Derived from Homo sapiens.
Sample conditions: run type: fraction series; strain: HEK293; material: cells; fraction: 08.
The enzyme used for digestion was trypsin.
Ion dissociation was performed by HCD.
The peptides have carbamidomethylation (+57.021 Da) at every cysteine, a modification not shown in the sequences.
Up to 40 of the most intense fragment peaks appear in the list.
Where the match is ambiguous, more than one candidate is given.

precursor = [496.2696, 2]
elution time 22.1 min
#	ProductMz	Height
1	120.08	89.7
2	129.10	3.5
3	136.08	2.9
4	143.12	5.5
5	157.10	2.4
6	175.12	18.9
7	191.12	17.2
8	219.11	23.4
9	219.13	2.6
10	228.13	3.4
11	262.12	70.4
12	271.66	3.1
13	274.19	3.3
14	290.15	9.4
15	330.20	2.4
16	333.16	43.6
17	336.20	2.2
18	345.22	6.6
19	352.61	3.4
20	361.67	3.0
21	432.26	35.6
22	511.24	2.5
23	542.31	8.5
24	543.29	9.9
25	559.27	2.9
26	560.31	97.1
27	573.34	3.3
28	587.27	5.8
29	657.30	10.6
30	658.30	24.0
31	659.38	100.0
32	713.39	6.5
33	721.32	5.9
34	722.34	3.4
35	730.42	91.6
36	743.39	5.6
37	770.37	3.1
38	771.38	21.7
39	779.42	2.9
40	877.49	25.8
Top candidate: [Carbamyl]-AFAVQSAVR 99%
PTMs: carbamylation on the N-terminus; Elemental formula: C43H70N14O13; Calculated monoisotopic mass: 990.5247 Da; Backbone bonds with an ion: 8 of 8
Peak annotations: 120.08 = imm F | 175.12 = y1+ | 191.12 = internal FA-CO | 219.11 = internal FA | 228.13 = internal VQ | 262.12 = b2+ | 271.66 = y5-H2O++ | 274.19 = y2+ | 330.20 = y6++ | 333.16 = b3+ | 345.22 = y3+ | 432.26 = y4+ | 542.31 = y5-H2O+ | 543.29 = y5-NH3+ | 560.31 = y5+ | 659.38 = y6+ | 713.39 = y7-NH3+ | 730.42 = y7+ | 877.49 = y8+